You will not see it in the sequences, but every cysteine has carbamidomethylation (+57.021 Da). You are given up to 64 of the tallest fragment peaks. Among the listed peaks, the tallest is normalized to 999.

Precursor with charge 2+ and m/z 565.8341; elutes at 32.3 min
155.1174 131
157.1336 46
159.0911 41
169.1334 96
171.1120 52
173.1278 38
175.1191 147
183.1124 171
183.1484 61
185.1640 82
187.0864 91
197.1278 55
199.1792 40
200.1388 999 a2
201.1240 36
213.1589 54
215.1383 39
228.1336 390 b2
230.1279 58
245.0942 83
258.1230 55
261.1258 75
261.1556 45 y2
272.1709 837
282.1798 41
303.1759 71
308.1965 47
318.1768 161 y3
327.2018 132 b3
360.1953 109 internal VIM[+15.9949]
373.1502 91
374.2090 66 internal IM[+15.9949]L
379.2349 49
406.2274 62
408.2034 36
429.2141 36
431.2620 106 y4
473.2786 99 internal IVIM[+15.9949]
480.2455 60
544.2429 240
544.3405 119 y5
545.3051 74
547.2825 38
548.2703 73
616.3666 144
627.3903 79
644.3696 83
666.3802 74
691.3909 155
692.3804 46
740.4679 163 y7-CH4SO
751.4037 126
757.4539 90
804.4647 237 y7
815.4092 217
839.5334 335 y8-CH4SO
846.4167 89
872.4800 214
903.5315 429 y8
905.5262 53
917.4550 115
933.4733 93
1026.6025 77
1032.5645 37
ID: NIVIM[+15.9949]LIGNK
Posterior probability: 0.70
Could also be: NIVIM[+15.9949]IIGNK (0.30)
Mass alone cannot separate the I and L versions.
Probable co-eluting peptide: AWDLVIEQR [z=2] - 175.1191 [y1] | 258.1230 [b2] | 303.1759 [y2] | 373.1502 [b3] | 545.3051 [y4] | 644.3696 [y5] | 757.4539 [y6] | 872.4800 [y7]

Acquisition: Sample from Nicotiana benthamiana. Experimental condition: material: leaf; treatment: biotin labelling; extract: streptavidin enrichment of biotinylated proteins. The protein sample was treated with trypsin for digestion. Acquisition details: instrument Q Exactive, fragmentation HCD.